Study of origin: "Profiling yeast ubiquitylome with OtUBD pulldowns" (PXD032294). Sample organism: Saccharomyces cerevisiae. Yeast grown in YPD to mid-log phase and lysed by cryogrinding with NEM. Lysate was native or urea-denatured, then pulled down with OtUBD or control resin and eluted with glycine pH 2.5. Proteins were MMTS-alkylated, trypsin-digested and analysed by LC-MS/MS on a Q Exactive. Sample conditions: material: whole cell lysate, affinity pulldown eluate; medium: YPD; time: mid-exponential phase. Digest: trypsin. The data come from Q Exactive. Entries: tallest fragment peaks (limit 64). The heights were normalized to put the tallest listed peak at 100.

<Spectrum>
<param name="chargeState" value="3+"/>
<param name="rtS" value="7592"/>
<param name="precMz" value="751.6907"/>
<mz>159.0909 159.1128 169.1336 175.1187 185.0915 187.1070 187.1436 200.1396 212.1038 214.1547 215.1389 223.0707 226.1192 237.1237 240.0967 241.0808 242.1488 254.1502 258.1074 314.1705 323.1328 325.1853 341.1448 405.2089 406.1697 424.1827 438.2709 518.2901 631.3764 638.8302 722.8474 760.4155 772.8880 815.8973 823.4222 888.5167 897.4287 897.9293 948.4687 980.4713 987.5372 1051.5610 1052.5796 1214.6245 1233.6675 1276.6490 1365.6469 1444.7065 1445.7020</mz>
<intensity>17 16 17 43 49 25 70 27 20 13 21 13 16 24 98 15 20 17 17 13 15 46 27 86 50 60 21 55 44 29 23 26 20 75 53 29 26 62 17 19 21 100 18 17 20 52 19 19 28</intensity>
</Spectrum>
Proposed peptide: EQTTYSVDDYYKEIIGGGSK [confident]
Precursor mass error: +0.8 ppm | Intensity explained: 45% | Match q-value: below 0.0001 | Source protein: ISWI chromatin-remodeling complex ATPase ISW2 (ISW2, Q08773) | Residues: 749-768 | Organism: Saccharomyces cerevisiae | Precursor neutral mass: 2252.050 Da
Peak identities: {"y10": 1051.5610, "b2-H2O": 240.0967, "y5": 405.2089, "y15(2+)": 815.8973, "y6": 518.2901, "y7": 631.3764, "y9": 888.5167, "y13+i": 1445.7020, "b3-H2O": 341.1448, "y16(2+)": 897.4287, "y8": 760.4155, "internal-SV": 187.1070, "y13(2+)": 722.8474, "y13": 1444.7065, "y11": 1214.6245, "b2": 258.1074, "internal-SV-CO": 159.1128, "b2-NH3": 241.0808}